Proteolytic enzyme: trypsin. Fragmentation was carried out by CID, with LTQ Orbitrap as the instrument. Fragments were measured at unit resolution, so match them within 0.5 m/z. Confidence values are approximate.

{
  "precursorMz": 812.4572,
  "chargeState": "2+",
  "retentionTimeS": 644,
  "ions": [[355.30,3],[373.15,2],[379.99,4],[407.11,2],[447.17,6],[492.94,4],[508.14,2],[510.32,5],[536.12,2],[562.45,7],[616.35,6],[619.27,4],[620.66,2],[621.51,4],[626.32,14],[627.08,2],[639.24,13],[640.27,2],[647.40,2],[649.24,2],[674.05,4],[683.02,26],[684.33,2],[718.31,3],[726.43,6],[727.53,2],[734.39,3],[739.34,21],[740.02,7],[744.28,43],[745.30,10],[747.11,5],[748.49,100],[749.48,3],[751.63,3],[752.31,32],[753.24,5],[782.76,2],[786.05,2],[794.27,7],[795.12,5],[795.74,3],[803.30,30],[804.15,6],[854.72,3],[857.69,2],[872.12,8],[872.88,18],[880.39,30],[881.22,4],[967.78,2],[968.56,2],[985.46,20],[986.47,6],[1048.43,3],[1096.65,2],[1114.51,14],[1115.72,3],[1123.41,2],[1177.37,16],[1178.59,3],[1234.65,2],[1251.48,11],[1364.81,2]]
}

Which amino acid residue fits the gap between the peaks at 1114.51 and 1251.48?
Between the peaks lies a gap of 136.97, matching histidine (H), for which the residue mass is 137.06.

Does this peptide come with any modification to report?
Negative.

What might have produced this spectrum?
MKLHELKPAEGSRK
Match confidence: confident

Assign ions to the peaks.
y4 447.17; b4 510.32; y11 2+ 626.32; b5 639.24; b5 isotope 640.27; y12 2+ 683.02; b6-H2O 734.39; b13 2+ 739.34; y7 744.28; y7 isotope 745.30; b6 752.31; b6 isotope 753.24; precursor-H2O 2+ 803.30; b7 880.39; b7 isotope 881.22; y9 985.46; y9 isotope 986.47; b9 1048.43; y10 1114.51; b10 1177.37; y11 1251.48